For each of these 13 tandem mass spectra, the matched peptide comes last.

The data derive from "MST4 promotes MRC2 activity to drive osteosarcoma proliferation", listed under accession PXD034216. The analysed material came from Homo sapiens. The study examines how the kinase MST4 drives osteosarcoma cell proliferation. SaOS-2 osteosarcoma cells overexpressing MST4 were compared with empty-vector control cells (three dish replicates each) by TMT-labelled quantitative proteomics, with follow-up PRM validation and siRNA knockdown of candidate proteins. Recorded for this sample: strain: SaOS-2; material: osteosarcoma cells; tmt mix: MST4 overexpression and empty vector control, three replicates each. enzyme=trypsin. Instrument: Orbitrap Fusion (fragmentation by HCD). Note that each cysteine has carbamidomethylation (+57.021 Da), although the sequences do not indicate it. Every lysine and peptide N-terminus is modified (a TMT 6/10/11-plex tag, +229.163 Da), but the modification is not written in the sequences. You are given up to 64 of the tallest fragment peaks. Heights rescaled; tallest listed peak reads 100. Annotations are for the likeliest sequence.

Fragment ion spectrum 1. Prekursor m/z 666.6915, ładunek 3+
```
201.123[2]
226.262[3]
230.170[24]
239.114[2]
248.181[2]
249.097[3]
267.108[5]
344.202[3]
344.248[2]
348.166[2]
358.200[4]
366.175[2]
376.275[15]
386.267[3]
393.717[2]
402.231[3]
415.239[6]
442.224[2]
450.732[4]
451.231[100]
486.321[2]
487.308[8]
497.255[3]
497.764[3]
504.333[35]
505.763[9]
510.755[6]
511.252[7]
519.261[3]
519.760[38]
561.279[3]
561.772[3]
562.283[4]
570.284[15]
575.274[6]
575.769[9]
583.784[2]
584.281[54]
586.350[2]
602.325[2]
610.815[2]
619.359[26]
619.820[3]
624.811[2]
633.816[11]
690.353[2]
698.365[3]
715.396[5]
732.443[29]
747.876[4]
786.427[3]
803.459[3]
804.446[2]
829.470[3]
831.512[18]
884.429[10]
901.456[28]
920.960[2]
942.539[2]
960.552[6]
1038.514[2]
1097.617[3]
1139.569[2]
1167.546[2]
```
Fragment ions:
ion	m/z
y1	376.275
y2	504.333
y3	619.359
y4	732.443
y5	831.512
y6	960.552
y7	1097.617
b1	386.267
b3	586.350
b4	715.396
b4++	358.200
b5	786.427
b5++	393.717
b6	901.456
b6++	451.231
b7	1038.514
b7++	519.760
b8	1167.546
b8++	584.281
b9++	633.816
b10++	690.353
b11++	747.876
y2-H2O	486.321
y2-NH3	487.308
y6-H2O	942.539
b4-NH3	698.365
b6-NH3	884.429
b6-H2O++	442.224
b7-H2O++	510.755
b7-NH3++	511.252
b8-H2O++	575.274
b8-NH3++	575.769
b9-H2O++	624.811
HE-CO internal	239.114
HE-H2O internal	249.097
HE internal	267.108
HEV-H2O internal	348.166
HEV internal	366.175
cleaved tag	230.170
Likeliest peptide: RAEEADHEVLDQK
Match confidence: almost certain, 99%
Other candidates: none close

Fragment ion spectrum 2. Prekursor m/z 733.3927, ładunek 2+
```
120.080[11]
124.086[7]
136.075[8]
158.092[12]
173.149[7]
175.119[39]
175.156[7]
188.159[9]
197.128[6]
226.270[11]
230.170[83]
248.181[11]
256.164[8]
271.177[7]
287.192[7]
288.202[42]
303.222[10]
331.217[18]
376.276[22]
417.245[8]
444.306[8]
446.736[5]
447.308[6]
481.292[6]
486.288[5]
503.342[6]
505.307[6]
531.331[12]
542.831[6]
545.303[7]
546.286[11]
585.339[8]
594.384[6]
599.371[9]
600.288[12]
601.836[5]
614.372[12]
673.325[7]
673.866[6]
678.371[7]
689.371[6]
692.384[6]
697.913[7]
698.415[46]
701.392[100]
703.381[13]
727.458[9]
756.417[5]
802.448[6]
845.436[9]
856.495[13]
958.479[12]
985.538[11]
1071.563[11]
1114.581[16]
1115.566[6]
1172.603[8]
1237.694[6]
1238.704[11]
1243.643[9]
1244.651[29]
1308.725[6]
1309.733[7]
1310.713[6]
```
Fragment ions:
ion	m/z
y1	175.119
y2	288.202
y3	417.245
y4	546.286
b1	331.217
b2	444.306
b3	531.331
b4	678.371
y1-NH3	158.092
y2-NH3	271.177
y8-CH4SO	958.479
y9-CH4SO	1071.563
b4-CH4SO	614.372
b5-CH4SO	727.458
b6-CH4SO	856.495
b7-CH4SO	985.538
b8-CH4SO	1114.581
a1	303.222
a3	503.342
p-CH4SO++	701.392
cleaved tag	230.170
Likeliest peptide: TLSM[Oxidation]IEEEIR
Match confidence: almost certain, 99%
Other candidates: none close

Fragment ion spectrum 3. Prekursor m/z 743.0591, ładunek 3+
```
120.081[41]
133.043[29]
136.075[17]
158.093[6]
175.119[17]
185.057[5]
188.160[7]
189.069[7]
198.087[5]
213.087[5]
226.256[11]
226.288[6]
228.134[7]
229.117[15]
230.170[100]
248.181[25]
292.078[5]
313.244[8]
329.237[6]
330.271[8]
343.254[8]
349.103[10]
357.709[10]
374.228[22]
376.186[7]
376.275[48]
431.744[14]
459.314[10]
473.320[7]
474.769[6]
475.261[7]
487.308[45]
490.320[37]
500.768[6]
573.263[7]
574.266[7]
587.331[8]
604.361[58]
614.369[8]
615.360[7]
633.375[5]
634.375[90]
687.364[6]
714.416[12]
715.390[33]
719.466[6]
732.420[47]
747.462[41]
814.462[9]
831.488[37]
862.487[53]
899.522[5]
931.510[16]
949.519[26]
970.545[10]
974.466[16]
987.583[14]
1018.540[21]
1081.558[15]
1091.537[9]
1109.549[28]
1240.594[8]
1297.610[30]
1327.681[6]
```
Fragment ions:
ion	m/z
y1	376.275
y2	490.320
y3	604.361
y4	732.420
y5	831.488
y7	987.583
b2	374.228
b3	487.308
b4	634.375
b5	747.462
b6	862.487
b7	949.519
b8	1109.549
b9	1240.594
b10	1297.610
y3-NH3	587.331
y4-NH3	715.390
y5-NH3	814.462
y7-NH3	970.545
b7-H2O	931.510
b8-H2O	1091.537
a3	459.314
a5	719.466
a8	1081.558
MG internal	189.069
VQ internal	228.134
LD internal	229.117
CM internal	292.078
FLD internal	376.186
imm F	120.081
imm C(cam)	133.043
cleaved tag	230.170
Likeliest peptide: GSIFLDSCMGVVQNNK
Match confidence: almost certain, 99%
Other candidates: none close

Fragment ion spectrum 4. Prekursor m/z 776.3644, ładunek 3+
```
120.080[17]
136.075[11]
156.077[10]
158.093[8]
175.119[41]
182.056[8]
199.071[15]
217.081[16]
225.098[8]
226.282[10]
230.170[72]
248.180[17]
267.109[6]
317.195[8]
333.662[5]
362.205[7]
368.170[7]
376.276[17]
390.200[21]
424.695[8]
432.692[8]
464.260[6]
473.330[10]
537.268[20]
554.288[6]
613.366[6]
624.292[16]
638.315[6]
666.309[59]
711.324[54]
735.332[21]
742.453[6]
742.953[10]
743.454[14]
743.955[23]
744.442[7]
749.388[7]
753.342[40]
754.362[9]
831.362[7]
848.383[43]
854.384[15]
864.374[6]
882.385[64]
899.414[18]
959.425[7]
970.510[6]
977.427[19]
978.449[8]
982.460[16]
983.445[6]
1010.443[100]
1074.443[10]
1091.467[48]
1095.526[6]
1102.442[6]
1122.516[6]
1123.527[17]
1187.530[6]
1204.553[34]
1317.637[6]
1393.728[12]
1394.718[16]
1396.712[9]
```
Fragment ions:
ion	m/z
y1	175.119
y3	317.195
y4	464.260
y5	624.292
y6	711.324
y7	848.383
y7++	424.695
y8	977.427
y9	1091.467
y10	1204.553
y11	1317.637
b1	390.200
b2	537.268
b3	666.309
b4	753.342
b5	882.385
b6	1010.443
b7	1123.527
y1-NH3	158.093
y7-NH3	831.362
y9-NH3	1074.443
y10-NH3	1187.530
b4-H2O	735.332
b5-H2O	864.374
a1	362.205
a3	638.315
a5	854.384
a7	1095.526
ES-H2O internal	199.071
ES internal	217.081
HS internal	225.098
EH internal	267.109
imm F	120.080
cleaved tag	230.170
Likeliest peptide: CFESEQILNEHSCFAAR
Match confidence: almost certain, 99%
Other candidates: none close

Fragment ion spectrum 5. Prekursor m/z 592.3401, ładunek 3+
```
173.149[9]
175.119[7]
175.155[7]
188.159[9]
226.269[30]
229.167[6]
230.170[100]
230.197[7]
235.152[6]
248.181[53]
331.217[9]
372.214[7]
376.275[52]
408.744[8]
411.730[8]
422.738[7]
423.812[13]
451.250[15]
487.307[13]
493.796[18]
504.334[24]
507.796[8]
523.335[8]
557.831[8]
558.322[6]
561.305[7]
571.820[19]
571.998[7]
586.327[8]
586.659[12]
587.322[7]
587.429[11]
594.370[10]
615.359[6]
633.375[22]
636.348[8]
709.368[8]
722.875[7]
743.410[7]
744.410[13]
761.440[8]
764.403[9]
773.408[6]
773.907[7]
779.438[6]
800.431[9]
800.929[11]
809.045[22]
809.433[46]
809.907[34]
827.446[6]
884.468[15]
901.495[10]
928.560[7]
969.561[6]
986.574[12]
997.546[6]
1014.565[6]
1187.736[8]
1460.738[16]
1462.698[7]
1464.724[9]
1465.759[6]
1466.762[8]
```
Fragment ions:
ion	m/z
y1	376.275
y2	504.334
y3	633.375
y4	761.440
b5++	422.738
b6	901.495
b6++	451.250
b7	1014.565
b7++	507.796
b8++	571.820
b9++	636.348
y2-NH3	487.307
y3-H2O	615.359
y4-NH3	744.410
y4-H2O++	372.214
b5-NH3	827.446
b6-NH3	884.468
b7-NH3	997.546
p-H2O+++	586.327
p-NH3+++	586.659
cleaved tag	230.170
Likeliest peptide: LRESEGLQEQK
Match confidence: almost certain, 99%
Other candidates: none close

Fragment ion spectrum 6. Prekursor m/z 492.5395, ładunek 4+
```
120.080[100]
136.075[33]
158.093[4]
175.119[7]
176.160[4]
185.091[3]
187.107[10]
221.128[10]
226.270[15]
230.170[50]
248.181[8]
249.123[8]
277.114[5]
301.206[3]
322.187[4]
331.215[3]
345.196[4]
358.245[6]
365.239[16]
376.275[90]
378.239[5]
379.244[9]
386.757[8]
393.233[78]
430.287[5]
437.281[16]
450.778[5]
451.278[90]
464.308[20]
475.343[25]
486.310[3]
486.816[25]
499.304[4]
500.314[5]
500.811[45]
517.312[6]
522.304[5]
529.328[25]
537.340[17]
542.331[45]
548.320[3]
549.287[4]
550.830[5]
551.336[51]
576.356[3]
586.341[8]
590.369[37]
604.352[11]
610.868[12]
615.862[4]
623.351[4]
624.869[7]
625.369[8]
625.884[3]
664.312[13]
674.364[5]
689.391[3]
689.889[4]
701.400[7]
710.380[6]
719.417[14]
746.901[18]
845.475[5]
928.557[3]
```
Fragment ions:
ion	m/z
y1	376.275
y2	475.343
y3	590.369
y4	719.417
b1	301.206
b3++	358.245
b4++	386.757
b5++	451.278
b6++	500.811
b7++	551.336
b8++	624.869
b9++	689.391
b10++	746.901
y4-H2O	701.400
b4-NH3++	378.239
b7-H2O++	542.331
b8-H2O++	615.862
TF-CO internal	221.128
TF internal	249.123
imm F	120.080
cleaved tag	230.170
b8++ iso1	625.369
b9++ iso1	689.889
Likeliest peptide: AGKGEVTFEDVK
Match confidence: almost certain, 99%
Other candidates: none close

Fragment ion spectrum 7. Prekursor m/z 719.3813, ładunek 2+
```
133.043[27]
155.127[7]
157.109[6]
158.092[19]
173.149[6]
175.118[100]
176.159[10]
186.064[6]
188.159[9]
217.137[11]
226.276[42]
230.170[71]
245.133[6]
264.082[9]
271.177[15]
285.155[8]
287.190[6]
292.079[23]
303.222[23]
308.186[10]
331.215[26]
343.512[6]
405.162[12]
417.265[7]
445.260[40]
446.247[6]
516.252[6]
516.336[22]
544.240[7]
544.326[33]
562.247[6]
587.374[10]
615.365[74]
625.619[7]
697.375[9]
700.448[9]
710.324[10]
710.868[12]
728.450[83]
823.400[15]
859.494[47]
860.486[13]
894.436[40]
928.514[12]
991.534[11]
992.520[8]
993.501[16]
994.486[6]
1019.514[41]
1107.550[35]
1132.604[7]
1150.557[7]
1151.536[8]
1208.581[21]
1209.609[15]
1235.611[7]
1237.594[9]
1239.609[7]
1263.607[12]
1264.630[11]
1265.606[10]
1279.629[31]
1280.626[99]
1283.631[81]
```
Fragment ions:
ion	m/z
y1	175.118
y5	710.324
y6	823.400
y7	894.436
y8	993.501
y9	1107.550
b1	331.215
b2	445.260
b3	544.326
b4	615.365
b5	728.450
b6	859.494
b7	1019.514
b8	1150.557
y1-H2O	157.109
y1-NH3	158.092
y2-NH3	271.177
y4-NH3	562.247
a1	303.222
a2	417.265
a3	516.336
a4	587.374
p-NH3++	710.868
LM-CO internal	217.137
LM internal	245.133
MC-CO internal	264.082
NVA internal	285.155
MC internal	292.079
LMC internal	405.162
imm C(cam)	133.043
cleaved tag	230.170
Likeliest peptide: TNVALMCMLR
Match confidence: almost certain, 99%
Other candidates: none close

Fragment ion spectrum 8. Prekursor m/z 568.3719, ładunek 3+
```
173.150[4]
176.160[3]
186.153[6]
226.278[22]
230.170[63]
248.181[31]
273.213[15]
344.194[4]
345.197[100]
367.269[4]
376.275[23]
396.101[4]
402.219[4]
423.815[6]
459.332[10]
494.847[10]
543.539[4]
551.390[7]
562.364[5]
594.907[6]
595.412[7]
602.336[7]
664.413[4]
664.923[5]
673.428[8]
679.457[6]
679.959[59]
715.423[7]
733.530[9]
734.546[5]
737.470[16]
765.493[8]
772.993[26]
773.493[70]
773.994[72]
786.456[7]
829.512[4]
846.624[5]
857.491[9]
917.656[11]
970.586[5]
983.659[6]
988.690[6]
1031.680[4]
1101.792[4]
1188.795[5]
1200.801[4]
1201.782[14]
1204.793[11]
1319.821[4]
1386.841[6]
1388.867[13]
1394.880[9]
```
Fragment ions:
ion	m/z
y1	376.275
y2	733.530
y2++	367.269
y3	846.624
y3++	423.815
y4	917.656
y4++	459.332
y5	1031.680
b5	786.456
b6	857.491
b7	970.586
b8++	664.413
p-H2O+++	562.364
cleaved tag	230.170
Likeliest peptide: LEISNAIKK
Match confidence: highly likely, 90%
Other candidates: none close

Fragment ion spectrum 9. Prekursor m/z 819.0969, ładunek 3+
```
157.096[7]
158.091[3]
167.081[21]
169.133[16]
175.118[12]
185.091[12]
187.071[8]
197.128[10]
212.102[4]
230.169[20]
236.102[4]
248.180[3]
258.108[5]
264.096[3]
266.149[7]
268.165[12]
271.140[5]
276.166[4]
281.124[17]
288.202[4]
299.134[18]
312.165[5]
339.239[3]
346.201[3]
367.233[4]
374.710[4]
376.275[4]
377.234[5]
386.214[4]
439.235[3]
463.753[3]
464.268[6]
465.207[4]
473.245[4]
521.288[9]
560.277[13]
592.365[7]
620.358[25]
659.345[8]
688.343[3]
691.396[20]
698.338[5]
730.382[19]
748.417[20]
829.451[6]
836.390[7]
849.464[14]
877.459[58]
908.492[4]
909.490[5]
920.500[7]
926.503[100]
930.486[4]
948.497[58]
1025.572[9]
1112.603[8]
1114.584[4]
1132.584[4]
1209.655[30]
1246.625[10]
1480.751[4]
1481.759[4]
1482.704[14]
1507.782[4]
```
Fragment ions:
ion	m/z
y1	175.118
y4	386.214
y5	473.245
y6	560.277
y7	659.345
y8	730.382
y9	829.451
y10	926.503
y10++	463.753
y11	1025.572
y12	1112.603
y13	1209.655
y16	1507.782
b1	377.234
b2	464.268
b3	521.288
b4	620.358
b5	691.396
b6	748.417
b7	877.459
b8	948.497
b10	1132.584
b11	1246.625
y1-NH3	158.091
y3-NH3	312.165
y10-H2O	908.492
b8-H2O	930.486
a4	592.365
a7	849.464
a8	920.500
GV internal	157.096
PS-H2O internal	167.081
VP-CO internal	169.133
PS internal	185.091
GE internal	187.071
VP internal	197.128
NP internal	212.102
AGE internal	258.108
PVA internal	268.165
PSN-H2O internal	281.124
PSN internal	299.134
VPVA internal	367.233
cleaved tag	230.169
Likeliest peptide: FSGVAGEAPSNPSVPVAVSSGPGR
Match confidence: almost certain, 99%
Other candidates: none close

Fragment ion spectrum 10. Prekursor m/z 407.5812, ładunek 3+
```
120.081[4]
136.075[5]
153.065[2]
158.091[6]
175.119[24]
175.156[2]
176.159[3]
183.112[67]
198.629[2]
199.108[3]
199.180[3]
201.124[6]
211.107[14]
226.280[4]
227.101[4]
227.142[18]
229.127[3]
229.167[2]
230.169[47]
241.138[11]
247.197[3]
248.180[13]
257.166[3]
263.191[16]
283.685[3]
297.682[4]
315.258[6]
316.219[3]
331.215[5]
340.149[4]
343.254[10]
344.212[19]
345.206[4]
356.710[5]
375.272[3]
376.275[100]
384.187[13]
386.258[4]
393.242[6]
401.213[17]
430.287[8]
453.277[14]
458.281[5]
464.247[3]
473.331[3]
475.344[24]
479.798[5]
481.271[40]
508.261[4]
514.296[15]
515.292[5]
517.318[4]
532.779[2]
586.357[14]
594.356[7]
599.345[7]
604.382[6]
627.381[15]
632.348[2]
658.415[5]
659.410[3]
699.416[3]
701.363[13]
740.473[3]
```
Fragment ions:
ion	m/z
y1	175.119
y3	401.213
y4	514.296
y5	627.381
b1	344.212
b2	481.271
b2++	241.138
b3	594.356
b3++	297.682
y1-NH3	158.091
y3-NH3	384.187
b2-NH3	464.247
a1	316.219
a2	453.277
cleaved tag	230.169
Likeliest peptide: NHLILPER
Match confidence: almost certain, 99%
Other candidates: none close

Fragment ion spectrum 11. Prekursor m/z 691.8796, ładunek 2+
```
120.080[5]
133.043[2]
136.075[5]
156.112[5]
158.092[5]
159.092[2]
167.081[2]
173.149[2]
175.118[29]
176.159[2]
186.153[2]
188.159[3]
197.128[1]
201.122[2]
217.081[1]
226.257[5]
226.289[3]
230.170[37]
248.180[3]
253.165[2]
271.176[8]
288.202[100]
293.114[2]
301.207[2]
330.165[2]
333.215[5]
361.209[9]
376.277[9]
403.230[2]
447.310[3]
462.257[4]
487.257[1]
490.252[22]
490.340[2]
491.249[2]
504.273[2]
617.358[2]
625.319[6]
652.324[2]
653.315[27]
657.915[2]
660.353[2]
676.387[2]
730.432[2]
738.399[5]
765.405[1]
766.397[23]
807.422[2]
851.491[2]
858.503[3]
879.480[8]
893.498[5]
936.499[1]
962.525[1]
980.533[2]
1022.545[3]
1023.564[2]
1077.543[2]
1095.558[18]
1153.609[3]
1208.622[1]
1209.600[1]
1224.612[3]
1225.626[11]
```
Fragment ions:
ion	m/z
y1	175.118
y2	288.202
y3	403.230
y4	504.273
y5	617.358
y7	893.498
y8	1022.545
b1	361.209
b2	490.252
b3	653.315
b4	766.397
b5	879.480
b6	980.533
b7	1095.558
y1-NH3	158.092
y2-NH3	271.176
b6-H2O	962.525
b7-H2O	1077.543
a1	333.215
a2	462.257
a3	625.319
a4	738.399
a5	851.491
TD internal	217.081
EY internal	293.114
LTD internal	330.165
imm Y	136.075
cleaved tag	230.170
Likeliest peptide: MEYILTDIR
Match confidence: almost certain, 99%
Other candidates: none close

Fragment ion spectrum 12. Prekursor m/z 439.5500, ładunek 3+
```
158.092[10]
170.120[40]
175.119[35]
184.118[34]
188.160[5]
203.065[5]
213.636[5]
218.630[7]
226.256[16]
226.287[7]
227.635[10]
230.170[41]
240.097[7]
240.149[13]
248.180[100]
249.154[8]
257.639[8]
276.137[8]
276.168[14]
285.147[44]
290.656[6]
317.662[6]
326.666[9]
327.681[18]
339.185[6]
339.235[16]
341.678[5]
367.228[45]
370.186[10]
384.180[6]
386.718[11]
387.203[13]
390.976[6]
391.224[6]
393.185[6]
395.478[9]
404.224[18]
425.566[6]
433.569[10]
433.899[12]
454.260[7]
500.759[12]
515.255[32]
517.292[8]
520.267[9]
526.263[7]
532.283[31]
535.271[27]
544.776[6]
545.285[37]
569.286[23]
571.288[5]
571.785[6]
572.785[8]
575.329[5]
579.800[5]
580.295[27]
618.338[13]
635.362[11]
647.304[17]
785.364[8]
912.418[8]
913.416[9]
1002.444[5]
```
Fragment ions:
ion	m/z
y1	175.119
y2	276.168
y3	404.224
y4	532.283
y5	647.304
b1	367.228
b1++	184.118
b2	454.260
b2++	227.635
b3	569.286
b3++	285.147
b5	785.364
b5++	393.185
b6	913.416
y1-NH3	158.092
y4-NH3	515.255
y4-H2O++	257.639
b2-H2O++	218.630
b4-H2O++	326.666
b5-H2O++	384.180
a1	339.235
SD internal	203.065
cleaved tag	230.170
Likeliest peptide: HSDTDQQTR
Match confidence: almost certain, 99%
Other candidates: none close

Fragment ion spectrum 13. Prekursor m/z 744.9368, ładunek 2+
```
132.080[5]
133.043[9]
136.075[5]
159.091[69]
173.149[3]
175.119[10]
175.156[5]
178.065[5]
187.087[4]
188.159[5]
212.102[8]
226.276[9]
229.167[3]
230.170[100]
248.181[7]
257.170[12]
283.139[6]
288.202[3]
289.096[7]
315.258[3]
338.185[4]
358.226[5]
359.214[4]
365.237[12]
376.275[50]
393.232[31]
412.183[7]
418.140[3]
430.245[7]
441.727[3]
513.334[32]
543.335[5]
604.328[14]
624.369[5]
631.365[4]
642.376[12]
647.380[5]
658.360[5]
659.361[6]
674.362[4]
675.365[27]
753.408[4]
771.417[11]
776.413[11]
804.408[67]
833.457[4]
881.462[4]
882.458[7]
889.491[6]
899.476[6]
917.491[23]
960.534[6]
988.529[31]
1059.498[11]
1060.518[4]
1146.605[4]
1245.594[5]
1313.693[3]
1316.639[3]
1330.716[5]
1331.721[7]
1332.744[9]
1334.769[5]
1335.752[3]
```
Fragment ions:
ion	m/z
y1	376.275
y4	647.380
y6	833.457
b2	430.245
b3	543.335
cleaved tag	230.170
Likeliest peptide: AEILGEAAEK
Match confidence: highly likely, 90%
Other candidates: none close